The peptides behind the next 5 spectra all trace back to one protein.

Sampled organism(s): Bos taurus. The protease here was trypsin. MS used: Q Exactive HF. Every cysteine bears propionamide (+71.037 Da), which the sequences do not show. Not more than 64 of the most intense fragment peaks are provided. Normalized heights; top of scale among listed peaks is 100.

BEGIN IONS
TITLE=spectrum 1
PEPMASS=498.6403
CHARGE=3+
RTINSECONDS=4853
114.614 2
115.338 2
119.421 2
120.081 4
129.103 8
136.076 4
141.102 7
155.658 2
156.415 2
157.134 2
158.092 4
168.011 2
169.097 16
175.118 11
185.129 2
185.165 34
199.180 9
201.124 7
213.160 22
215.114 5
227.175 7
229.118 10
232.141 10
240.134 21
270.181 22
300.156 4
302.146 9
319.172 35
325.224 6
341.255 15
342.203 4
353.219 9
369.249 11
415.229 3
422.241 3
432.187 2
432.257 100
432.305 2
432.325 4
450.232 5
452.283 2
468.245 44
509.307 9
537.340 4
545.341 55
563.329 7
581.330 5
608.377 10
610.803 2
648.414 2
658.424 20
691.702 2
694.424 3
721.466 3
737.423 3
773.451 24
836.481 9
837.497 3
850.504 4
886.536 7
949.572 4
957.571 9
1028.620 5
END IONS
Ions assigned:
- y1+ +R, 175.118
- y2+ +G, 232.141
- y3+ +S, 319.172
- y4+ +I, 432.257
- y5+ +I, 545.341
- y6+ +L, 658.424
- y7+ +D, 773.451
- y8+ +L, 886.536
- y9+ +A, 957.571
- b2+ +LV, 213.160
- b3+ +G, 270.181
- b4+ +V, 369.249
- b6+ +PA, 537.340
- b7+ +A, 608.377
- b8+ +L, 721.466
- b9+ +D, 836.481
- b10+ +L, 949.572
- y1-NH3+, 158.092
- y2-NH3+, 215.114
- y3-NH3+, 302.146
- y4-NH3+, 415.229
- a2+, 185.165
- a4+, 341.255
- internal-PA-CO, 141.102
- internal-AL-CO, 157.134
- internal-PA, 169.097
- internal-AL, 185.129
- internal-LI-CO, 199.180
- internal-IS, 201.124
- internal-LI, 227.175
- internal-LD, 229.118
- internal-PAA, 240.134
- internal-ALD, 300.156
- internal-LDL, 342.203
- internal-VGVP, 353.219
- internal-PAALD, 468.245
- internal-PAALDL, 581.330
Hits:
#1 LVGVPAALDLIISGR	99%

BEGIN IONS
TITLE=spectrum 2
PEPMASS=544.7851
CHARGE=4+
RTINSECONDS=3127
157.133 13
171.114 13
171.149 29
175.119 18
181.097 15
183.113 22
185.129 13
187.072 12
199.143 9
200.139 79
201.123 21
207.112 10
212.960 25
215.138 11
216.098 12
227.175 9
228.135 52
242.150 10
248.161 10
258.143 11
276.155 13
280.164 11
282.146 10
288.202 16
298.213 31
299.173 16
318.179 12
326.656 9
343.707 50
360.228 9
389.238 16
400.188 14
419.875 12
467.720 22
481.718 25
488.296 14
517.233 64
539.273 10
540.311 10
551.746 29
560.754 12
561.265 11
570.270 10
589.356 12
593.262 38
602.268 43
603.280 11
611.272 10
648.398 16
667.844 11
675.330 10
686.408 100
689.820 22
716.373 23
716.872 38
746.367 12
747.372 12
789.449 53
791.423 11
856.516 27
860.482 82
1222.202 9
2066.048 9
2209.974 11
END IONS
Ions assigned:
- y2+ +EK, 276.155
- y3+ +L, 389.238
- y5+ +TV, 589.356
- y6+ +P, 686.408
- y6++, 343.707
- y8+ +GL, 856.516
- b6++, 326.656
- b7++ +F, 400.188
- b8++ +Y, 481.718
- b9++ +A, 517.233
- b10++ +S, 560.754
- b11++ +T, 611.272
- y2-H2O+, 258.143
- b10-H2O++, 551.746
- b11-H2O++, 602.268
Hits:
#1 HRGGPM[Oxidation]FYASTVGLPTVLEK	99%

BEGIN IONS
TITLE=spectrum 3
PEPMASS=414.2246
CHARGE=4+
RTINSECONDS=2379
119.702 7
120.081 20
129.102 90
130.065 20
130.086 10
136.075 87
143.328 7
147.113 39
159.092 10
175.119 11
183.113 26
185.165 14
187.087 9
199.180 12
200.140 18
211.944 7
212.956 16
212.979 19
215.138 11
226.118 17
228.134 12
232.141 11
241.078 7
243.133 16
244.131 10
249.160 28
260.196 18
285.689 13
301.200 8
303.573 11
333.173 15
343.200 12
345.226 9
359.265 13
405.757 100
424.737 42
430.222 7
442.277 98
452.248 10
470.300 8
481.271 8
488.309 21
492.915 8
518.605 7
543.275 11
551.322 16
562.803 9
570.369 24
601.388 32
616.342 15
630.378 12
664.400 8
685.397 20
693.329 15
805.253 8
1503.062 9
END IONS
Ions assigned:
- y1+ +R, 175.119
- y2+ +G, 232.141
- y3+ +L, 345.226
- y4+ +P, 442.277
- y5+ +K, 570.369
- y5++, 285.689
- y6+ +D, 685.397
- y6++, 343.200
- y7++ +Y, 424.737
- y8++ +L, 481.271
- y9++ +Y, 562.803
- b6+, 693.329
- imm Y, 136.075
- imm W, 159.092
Hits:
#1 TGKGWYLYDKPLGR	99%

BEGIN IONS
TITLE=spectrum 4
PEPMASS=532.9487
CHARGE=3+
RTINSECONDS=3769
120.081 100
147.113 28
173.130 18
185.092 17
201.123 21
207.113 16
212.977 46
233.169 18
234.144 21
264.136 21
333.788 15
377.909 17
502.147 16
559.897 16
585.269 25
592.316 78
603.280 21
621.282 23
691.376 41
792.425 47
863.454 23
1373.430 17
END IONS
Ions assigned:
- y1+ +K, 147.113
- y2+ +S, 234.144
- y5+ +MNL, 592.316
- y6+ +V, 691.376
- y7+ +T, 792.425
- y8+ +A, 863.454
- b6+, 621.282
- b6-H2O+, 603.280
- a2+, 207.113
- internal-TV-CO, 173.130
- internal-SP, 185.092
- internal-TV, 201.123
- imm F, 120.081
Hits:
#1 FSSPTTIATVMNLSK	99%

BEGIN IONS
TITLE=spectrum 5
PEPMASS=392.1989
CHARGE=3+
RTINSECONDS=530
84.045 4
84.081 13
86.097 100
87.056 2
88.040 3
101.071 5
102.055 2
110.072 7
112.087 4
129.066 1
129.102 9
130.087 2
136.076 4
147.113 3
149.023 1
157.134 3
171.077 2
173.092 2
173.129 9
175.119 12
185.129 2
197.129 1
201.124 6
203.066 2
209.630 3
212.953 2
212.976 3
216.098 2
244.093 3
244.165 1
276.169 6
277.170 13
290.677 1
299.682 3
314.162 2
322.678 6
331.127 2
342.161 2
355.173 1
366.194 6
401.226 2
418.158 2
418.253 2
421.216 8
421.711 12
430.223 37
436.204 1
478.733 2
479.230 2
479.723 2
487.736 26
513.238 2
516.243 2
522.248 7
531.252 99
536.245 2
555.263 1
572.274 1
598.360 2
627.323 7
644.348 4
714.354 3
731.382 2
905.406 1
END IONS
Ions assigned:
- y1+ +R, 175.119
- y3+ +SR, 418.253
- y3++, 209.630
- y5+ +PE, 644.348
- y5++, 322.678
- y6+ +S, 731.382
- y6++, 366.194
- y7++ +Q, 430.223
- y8++ +D, 487.736
- y9++ +S, 531.252
- b2+ +IS, 201.124
- y3-NH3+, 401.226
- y5-NH3+, 627.323
- y5-NH3++, 314.162
- y6-NH3+, 714.354
- y7-H2O++, 421.216
- y7-NH3++, 421.711
- y8-H2O++, 478.733
- y9-H2O++, 522.248
- a2+, 173.129
- internal-SD, 203.066
- internal-QS, 216.098
- internal-DQ, 244.093
- internal-SDQ, 331.127
- internal-SDQS, 418.158
- imm E-H2O, 84.045
- imm L/I, 86.097
- imm D, 88.040
- imm Q, 101.071
- imm E, 102.055
- imm R-NH3, 112.087
Hits:
#1 ISDQSPESRR	99%

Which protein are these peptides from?
Peroxisomal bifunctional enzyme (EHHADH, A0AAA9SND8).

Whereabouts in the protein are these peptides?
LVGVPAALDLIISGR (142-156), ISDQSPESRR (188-197), FSSPTTIATVMNLSK (450-464), TGKGWYLYDKPLGR (575-588), HRGGPMFYASTVGLPTVLEK (659-678).

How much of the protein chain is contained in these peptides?
10% of the protein: 74 of 723 residues.